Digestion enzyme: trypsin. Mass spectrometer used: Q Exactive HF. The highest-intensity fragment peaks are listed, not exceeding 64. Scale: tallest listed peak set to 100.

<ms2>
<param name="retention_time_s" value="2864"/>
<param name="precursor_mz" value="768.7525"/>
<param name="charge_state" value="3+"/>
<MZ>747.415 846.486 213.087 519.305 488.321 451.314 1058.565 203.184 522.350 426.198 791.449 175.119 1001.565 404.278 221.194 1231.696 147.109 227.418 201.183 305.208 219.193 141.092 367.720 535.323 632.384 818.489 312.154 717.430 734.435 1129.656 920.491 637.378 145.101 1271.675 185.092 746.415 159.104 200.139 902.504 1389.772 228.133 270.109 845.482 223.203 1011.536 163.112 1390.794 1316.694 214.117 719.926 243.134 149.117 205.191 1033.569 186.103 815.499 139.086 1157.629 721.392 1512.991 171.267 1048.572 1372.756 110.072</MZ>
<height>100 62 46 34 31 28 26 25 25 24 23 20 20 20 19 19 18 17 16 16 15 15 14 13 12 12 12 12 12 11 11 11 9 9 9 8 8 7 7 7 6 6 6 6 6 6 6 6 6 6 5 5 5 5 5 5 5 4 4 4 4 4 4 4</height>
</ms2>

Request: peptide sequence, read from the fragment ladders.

The neutral mass calculated from the precursor m/z 768.7525 and charge 3+ is 2303.236 Da.

y series, reading in from the C-terminus, initial value water plus a proton (19.018):
y1 451.314: +432.296 = K(+304.21)
y2 522.350: +71.036 = A
y3 637.378: +115.028 = D
y4 734.435: +97.057 = P
y5 791.449: +57.014 = G
y6 920.491: +129.042 = E
y7 1033.569: +113.078 = L/I
Subtract the last y ion from the whole peptide (MH+): 1270.67 = a stretch of undetermined residues

b ladder from the N-terminus, baseline proton = 1.007:
b1 404.278: +403.271 = V with the terminal +304.21
b2 519.305: +115.027 = D
b3 632.384: +113.079 = L/I
b4 747.415: +115.031 = D
b5 846.486: +99.071 = V
b7 1058.565: +212.079 = a gap that may be D + P (this step gives no order)
b8 1157.629: +99.064 = V
b9 1271.675: +114.046 = N

These singly charged ions give only part of the sequence: (itraq8)-VDLDV[gap 212.079]VNLEGPDAK(itraq8). L stands for leucine or isoleucine, which have the same mass.

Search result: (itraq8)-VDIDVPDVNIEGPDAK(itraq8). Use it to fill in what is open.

212.079: PD, 212.080 by calculation
The whole peptide comes to 2303.247 Da, against 2303.236 measured.

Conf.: fairly confident
Fragment assignments:
* 185.092 = internal PD-28
* 200.139 = internal NI-28
* 213.087 = internal PD
* 214.117 = internal VN
* 228.133 = internal NI
* 243.134 = internal IE
* 270.109 = internal GPD
* 305.208 = tag ion
* 312.154 = internal DVP
* 367.720 = y4^2
* 404.278 = b1
* 426.198 = internal PDVN
* 451.314 = y1
* 519.305 = b2
* 522.350 = y2
* 632.384 = b3
* 637.378 = y3
* 734.435 = y4
* 747.415 = b4
* 791.449 = y5
* 818.489 = a5
* 846.486 = b5
* 920.491 = y6
* 1033.569 = y7
* 1058.565 = b7
* 1157.629 = b8
* 1271.675 = b9